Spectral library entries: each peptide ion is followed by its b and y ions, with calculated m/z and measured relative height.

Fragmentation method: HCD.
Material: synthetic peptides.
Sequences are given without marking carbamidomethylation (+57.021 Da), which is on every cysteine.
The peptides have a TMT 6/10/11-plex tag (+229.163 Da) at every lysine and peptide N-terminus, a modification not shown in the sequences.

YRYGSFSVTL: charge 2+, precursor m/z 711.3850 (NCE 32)
m/z 132.102 RelativeIntensity 8 label y1
m/z 233.150 RelativeIntensity 66 label y2
m/z 332.218 RelativeIntensity 2 label y3
m/z 393.234 RelativeIntensity 2 label b1
m/z 428.729 RelativeIntensity 4 label b5 2+
m/z 502.264 RelativeIntensity 7 label b6 2+
m/z 545.780 RelativeIntensity 72 label b7 2+
m/z 549.335 RelativeIntensity 5 label b2
m/z 566.318 RelativeIntensity 4 label y5
m/z 595.314 RelativeIntensity 80 label b8 2+
m/z 645.838 RelativeIntensity 100 label b9 2+
m/z 712.398 RelativeIntensity 7 label b3
m/z 769.419 RelativeIntensity 1 label b4
m/z 856.451 RelativeIntensity 3 label b5
m/z 1003.520 RelativeIntensity 4 label b6
m/z 1029.536 RelativeIntensity 3 label y9
m/z 1090.552 RelativeIntensity 20 label b7
m/z 1189.620 RelativeIntensity 19 label b8
m/z 1290.668 RelativeIntensity 3 label b9

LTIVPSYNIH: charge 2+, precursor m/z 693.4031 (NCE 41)
m/z 156.077 RelativeIntensity 100 label y1
m/z 269.161 RelativeIntensity 10 label y2
m/z 343.254 RelativeIntensity 17 label b1
m/z 383.204 RelativeIntensity 2 label y3
m/z 444.302 RelativeIntensity 37 label b2
m/z 557.386 RelativeIntensity 61 label b3
m/z 656.454 RelativeIntensity 60 label b4
m/z 730.352 RelativeIntensity 1 label y6
m/z 840.539 RelativeIntensity 8 label b6
m/z 1003.603 RelativeIntensity 2 label b7
m/z 1117.646 RelativeIntensity 3 label b8

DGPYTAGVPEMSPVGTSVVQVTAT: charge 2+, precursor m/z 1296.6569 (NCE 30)
m/z 345.197 RelativeIntensity 2 label b1
m/z 519.277 RelativeIntensity 4 label y5
m/z 618.346 RelativeIntensity 1 label y6
m/z 662.335 RelativeIntensity 3 label b4
m/z 763.382 RelativeIntensity 5 label b5
m/z 834.419 RelativeIntensity 9 label b6
m/z 891.441 RelativeIntensity 11 label b7
m/z 962.515 RelativeIntensity 11 label y10
m/z 990.509 RelativeIntensity 100 label b8
m/z 1158.636 RelativeIntensity 3 label y12
m/z 1216.605 RelativeIntensity 5 label b10
m/z 1245.668 RelativeIntensity 1 label y13
m/z 1347.645 RelativeIntensity 10 label b11
m/z 1434.677 RelativeIntensity 17 label b12
m/z 1602.804 RelativeIntensity 7 label y16
m/z 1630.798 RelativeIntensity 7 label b14
m/z 1687.820 RelativeIntensity 1 label b15
m/z 1788.868 RelativeIntensity 1 label b16
m/z 1974.968 RelativeIntensity 1 label b18